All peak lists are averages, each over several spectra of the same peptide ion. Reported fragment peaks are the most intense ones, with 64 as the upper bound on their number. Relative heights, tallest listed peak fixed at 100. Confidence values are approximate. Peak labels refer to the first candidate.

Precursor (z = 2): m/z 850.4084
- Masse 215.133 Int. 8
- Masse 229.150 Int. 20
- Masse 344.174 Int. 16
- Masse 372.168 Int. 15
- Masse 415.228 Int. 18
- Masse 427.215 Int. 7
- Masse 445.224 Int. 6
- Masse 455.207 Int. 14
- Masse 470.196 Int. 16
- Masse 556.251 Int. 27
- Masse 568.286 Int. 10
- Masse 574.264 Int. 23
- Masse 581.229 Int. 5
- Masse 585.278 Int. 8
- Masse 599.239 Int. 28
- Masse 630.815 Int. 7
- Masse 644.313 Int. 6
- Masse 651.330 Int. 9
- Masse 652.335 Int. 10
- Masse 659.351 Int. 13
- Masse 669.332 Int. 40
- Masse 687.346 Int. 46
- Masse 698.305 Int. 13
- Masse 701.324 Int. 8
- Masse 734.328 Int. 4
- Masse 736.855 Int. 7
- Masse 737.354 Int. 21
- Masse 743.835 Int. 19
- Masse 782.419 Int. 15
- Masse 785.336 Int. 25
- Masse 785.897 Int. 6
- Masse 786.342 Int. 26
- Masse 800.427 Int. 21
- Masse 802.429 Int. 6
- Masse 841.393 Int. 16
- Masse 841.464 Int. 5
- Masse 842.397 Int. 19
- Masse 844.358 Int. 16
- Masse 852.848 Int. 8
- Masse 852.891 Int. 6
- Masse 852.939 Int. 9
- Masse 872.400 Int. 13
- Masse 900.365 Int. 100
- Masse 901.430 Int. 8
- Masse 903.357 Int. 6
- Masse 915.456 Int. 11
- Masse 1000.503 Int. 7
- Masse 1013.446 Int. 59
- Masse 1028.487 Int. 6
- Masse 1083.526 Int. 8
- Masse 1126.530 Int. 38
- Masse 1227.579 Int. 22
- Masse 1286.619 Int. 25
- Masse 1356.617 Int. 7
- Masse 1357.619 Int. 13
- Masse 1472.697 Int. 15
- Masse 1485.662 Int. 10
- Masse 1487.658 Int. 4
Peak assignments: 470.196 y3 | 599.239 y4 | 698.305 y5 | 785.336 y6 | 900.365 y7 | 1013.446 y8 | 1126.530 y9 | 1227.579 y10 | 1356.617 y11 | 1485.662 y12 | 215.133 b2 | 344.174 b3 | 574.264 b5 | 687.346 b6 | 800.427 b7 | 915.456 b8 | 581.229 y4-H2O | 734.328 y12-H2O++ | 455.207 b4-H2O | 556.251 b5-H2O | 669.332 b6-H2O | 782.419 b7-H2O | 1083.526 b10-H2O | 659.351 a6 | 841.393 precursor-H2O++ | 372.168 LEE internal
Call: TLEETLLDSVEC[Carbamidomethyl]YK [very strong, 99%]
Modifications: carbamidomethylation on C12
Molecular formula: C73H118N16O28S
Theoretical neutral mass: 1698.8022 Da

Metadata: Sample: Zea mays. Note that fragmentation was by CID.